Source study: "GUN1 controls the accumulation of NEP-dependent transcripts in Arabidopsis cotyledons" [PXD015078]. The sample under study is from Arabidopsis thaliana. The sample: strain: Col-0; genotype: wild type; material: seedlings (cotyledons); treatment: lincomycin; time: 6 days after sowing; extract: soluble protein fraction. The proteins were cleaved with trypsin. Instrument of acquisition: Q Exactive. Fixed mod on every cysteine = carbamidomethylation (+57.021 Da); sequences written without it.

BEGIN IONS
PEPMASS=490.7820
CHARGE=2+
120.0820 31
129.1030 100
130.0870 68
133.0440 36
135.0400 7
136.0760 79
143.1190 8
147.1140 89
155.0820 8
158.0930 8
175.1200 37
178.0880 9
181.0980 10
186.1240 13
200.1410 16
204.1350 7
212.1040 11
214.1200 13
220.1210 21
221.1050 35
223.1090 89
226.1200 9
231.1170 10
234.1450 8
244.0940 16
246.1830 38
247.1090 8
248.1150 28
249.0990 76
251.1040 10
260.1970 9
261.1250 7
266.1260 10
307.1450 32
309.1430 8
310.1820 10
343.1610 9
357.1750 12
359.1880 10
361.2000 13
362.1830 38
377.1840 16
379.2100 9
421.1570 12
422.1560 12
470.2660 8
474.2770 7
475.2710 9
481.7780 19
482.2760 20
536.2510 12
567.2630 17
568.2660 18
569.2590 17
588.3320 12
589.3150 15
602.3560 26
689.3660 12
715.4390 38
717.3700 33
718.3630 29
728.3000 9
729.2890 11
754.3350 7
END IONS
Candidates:
1. QHLINEVK (50%)
2. QHLLNEVK (50%)
Precursor neutral mass: 979.549 Da
Marked peaks (first sequence): y1-H2O (129.10); y1-NH3 (130.09); y1 (147.11); int NE (244.09); y2 (246.18); b2-H2O (248.12); b2-NH3 (249.10); b2 (266.13); int NEV (343.16); b6-H2O^2 (359.19); b3-H2O (361.20); b3-NH3 (362.18); b3 (379.21); int LINE (470.27); b4-NH3 (475.27); p-H2O^2 (481.78); p-NH3^2 (482.28); b5-H2O (588.33); b5-NH3 (589.32); y5 (602.36); y6 (715.44); b6-H2O (717.37); b6-NH3 (718.36)